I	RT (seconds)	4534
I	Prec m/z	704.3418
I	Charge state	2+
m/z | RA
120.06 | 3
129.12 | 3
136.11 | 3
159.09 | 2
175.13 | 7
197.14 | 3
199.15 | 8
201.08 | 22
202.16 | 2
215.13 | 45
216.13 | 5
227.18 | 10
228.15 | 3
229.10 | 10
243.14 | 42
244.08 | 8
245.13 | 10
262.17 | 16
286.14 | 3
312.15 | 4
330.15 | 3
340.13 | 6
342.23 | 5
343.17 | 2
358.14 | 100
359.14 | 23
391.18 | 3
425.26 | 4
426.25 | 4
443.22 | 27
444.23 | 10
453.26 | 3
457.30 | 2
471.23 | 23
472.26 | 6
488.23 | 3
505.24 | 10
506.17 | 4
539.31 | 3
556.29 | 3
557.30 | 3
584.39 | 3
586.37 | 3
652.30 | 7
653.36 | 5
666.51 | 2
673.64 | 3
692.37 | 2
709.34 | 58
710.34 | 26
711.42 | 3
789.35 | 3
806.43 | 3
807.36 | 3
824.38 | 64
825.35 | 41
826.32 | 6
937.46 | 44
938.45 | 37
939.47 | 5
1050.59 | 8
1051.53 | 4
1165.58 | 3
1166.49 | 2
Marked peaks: 175.13: y1 +R, 262.17: y2 +S, 391.18: y3 +E, 505.24: y4 +N, 652.30: y5 +F, 709.34: y6 +G, 824.38: y7 +D, 937.46: y8 +L, 1050.59: y9 +I, 1165.58: y10 +D, 243.14: b2 +LE, 358.14: b3 +D, 471.23: b4 +I, 584.39: b5 +L, 245.13: y2-NH3, 488.23: y4-NH3, 692.37: y6-NH3, 806.43: y7-H2O, 340.13: b3-H2O, 453.26: b4-H2O, 215.13: a2, 330.15: a3, 443.22: a4, 556.29: a5, 120.06: F immonium, 359.14: b3 iso1, 472.26: b4 iso1, 506.17: y4 iso1, 710.34: y6 iso1, 825.35: y7 iso1, 1051.53: y9 iso1, 1166.49: y10 iso1
Proposed peptides: {"LEDILDGFNESR": "99%"}
Modifications: none | Molecular formula: C60H94N16O23 | Error: +0.9 ppm | Measured neutral mass: 1406.669 Da

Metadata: Species listed for the study: Rhizobium sp. Leaf68 and Sphingomonas sp. Leaf257. Cleavage enzyme: trypsin. The mass spectrometer used was Orbitrap Fusion, with HCD as the fragmentation method. Expect fragment mass errors of up to 0.5 m/z.